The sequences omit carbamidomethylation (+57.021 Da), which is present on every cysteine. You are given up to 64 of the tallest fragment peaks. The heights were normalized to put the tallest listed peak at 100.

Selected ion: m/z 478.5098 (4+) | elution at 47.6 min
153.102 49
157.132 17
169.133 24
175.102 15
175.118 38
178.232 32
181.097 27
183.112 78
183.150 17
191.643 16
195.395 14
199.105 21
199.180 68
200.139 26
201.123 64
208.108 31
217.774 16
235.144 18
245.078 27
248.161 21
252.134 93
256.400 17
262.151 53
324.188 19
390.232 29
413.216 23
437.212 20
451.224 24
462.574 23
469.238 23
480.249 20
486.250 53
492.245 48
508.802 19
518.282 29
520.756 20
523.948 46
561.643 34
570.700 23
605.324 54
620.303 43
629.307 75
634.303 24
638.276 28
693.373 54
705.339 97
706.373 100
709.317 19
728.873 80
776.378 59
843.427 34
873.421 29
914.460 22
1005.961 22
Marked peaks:
ion	m/z
y1+	175.118
y2+	262.151
y4+	492.245
y5+	605.324
y6+	706.373
y7+	843.427
y8+	914.460
y11++	629.307
y12+++	462.574
y13++	728.873
y13+++	486.250
y14+++	523.948
y15+++	561.643
y7-H2O++	413.216
y11-H2O++	620.303
b3-H2O+	324.188
a2+	201.123
int(AK)	200.139
int(DE)	245.078
int(EVAH)	437.212
Call: EVIIAKDEVAHTLTESR
Match probability: 99%
Mods: none; Theoretical neutral mass: 1910.0109 Da; Precursor error: -0.4 ppm; Share of listed intensity explained: 45%; Backbone bonds with an ion: 12 of 16; From protein: RAC-gamma serine/threonine-protein kinase (Akt3, Q9WUA6); Location: 182-198; Taxon: Mus musculus; Stretches of unproven order: E1-V2, D7-V9, T14-E15

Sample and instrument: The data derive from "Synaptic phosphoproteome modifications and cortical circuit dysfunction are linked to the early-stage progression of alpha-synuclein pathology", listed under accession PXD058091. The analysed material came from Mus musculus. Sample details: strain: C57; material: sensorimotor cortex homogenate; treatment: alpha-synuclein preformed fibrils; time: 3 months post-injection; extract: phosphopeptide enrichment (PolyMAC). Digested with trypsin. Instrument and fragmentation method: Orbitrap Fusion Lumos, HCD.